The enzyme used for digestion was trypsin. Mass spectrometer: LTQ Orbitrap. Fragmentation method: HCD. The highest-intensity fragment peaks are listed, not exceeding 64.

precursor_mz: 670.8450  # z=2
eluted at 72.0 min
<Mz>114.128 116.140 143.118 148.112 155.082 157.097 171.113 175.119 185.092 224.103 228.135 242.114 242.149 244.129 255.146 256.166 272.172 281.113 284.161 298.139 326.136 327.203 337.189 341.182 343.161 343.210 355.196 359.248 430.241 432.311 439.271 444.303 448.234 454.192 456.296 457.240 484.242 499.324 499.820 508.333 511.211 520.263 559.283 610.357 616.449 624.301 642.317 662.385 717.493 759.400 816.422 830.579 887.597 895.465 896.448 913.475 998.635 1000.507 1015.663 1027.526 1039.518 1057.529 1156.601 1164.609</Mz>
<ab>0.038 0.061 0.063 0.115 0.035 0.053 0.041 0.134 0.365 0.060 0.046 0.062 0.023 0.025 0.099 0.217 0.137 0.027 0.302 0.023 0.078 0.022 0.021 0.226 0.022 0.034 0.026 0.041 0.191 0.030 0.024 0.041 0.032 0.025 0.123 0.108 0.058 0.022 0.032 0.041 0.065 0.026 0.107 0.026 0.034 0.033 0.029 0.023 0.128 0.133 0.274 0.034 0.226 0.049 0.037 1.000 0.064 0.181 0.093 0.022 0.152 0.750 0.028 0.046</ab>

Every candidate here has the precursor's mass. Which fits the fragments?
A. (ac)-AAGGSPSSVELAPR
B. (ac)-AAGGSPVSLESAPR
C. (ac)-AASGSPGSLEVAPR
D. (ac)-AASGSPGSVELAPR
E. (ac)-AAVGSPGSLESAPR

(ac)-AAVGSPGSLESAPR, labeled E.

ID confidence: near certain, 99%
Matched peaks: 913.475 (y9) | 1057.529 (y11) | 185.092 (b2) | 284.161 (b3) | 816.422 (y8) | 341.182 (b4) | 256.166 (a3) | 430.241 (y4) | 1000.507 (y10) | 1039.518 (y11-H2O) | 272.172 (y2) | 175.119 (y1) | 759.400 (y7) | 457.240 (y9++) | 559.283 (y5) | 255.146 (y2-NH3) | 143.118 (internal AV-CO) | 242.114 (internal GSP) | 224.103 (internal GSP-H2O) | 484.242 (internal PGSLE) | 157.097 (a2) | 895.465 (y9-H2O) | 228.135 (internal AVG) | 171.113 (internal AV) | 896.448 (y9-NH3) | 155.082 (internal PG) | 343.210 (y3) | 448.234 (y9-H2O++) | 1156.601 (y12) | 520.263 (y11-H2O++) | 355.196 (internal PGSL) | 244.129 (internal VGS)